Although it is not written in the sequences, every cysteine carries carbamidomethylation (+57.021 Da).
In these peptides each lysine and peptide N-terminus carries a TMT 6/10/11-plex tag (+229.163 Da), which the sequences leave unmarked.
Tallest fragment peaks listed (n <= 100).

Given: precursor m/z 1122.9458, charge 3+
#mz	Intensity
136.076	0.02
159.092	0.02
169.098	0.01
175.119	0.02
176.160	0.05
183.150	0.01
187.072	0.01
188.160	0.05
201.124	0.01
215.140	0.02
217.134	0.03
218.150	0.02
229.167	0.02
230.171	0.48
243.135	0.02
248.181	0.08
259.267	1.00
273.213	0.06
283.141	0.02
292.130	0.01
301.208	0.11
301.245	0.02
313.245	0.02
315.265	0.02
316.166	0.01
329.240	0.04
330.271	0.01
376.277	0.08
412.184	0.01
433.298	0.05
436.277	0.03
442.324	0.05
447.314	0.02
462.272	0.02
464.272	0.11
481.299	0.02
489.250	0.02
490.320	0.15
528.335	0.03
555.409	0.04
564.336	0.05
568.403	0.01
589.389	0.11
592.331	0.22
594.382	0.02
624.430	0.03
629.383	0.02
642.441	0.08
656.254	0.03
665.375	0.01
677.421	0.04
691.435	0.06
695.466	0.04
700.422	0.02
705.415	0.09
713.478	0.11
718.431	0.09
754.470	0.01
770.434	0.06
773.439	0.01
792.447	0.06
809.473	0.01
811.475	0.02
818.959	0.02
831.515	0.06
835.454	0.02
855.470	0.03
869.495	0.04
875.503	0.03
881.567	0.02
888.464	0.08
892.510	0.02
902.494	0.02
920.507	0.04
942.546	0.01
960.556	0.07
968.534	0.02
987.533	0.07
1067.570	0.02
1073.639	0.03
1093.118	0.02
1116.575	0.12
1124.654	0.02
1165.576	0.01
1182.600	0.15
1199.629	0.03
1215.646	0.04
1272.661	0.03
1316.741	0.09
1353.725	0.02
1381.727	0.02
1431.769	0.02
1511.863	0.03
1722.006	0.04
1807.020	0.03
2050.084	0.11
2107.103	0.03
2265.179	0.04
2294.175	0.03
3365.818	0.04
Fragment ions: 136.076 = immonium Y; 159.092 = immonium W; 230.171 = cleaved tag; 273.213 = a1+; 301.208 = b1+; 376.277 = y1+; 433.298 = y2+; 436.277 = a2+; 464.272 = b2+; 490.320 = y3+; 564.336 = a3+; 568.403 = internal-KPI; 589.389 = y4+; 592.331 = b3+; 677.421 = a4+; 700.422 = y5-H2O+; 705.415 = b4+; 718.431 = y5+; 770.434 = b9++; 792.447 = b5+; 818.959 = b10++; 831.515 = y6+; 875.503 = b11++; 892.510 = a6+; 902.494 = b6-H2O+; 920.507 = b6+; 942.546 = y7-H2O+; 960.556 = y7+; 968.534 = b13++; 1067.570 = b7+; 1073.639 = y8+; 1093.118 = y16++; 1165.576 = b8-NH3+; 1182.600 = b8+; 1215.646 = y18-NH3++; 1316.741 = y10+; 1431.769 = y11+; 1807.020 = b12+; 2294.175 = b16+
Possible identities:
  AYQISQFDKPIGEN[+0.9840]GWIEIEVGGK (confidence 0.98)
Mods: deamidation on N14 | Calculated mass: 3365.8116 Da | Intensity explained: 47% | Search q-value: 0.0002 | Protein match: Aspartyl/glutamyl-tRNA(Asn/Gln) amidotransferase subunit B (gatB, O30509) | Organism: Bacillus subtilis | Measured neutral mass: 3365.816 Da | Residues whose order the peaks leave open: G15-W16

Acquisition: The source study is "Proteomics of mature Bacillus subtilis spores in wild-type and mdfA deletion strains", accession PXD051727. Material from Bacillus subtilis PY79 was analysed. Sample conditions: strain: PY79; material: mature spores; extract: high pH reversed-phase peptide fraction; fraction: 4. Digestion was done with trypsin. Mass spectrometer: Orbitrap Fusion.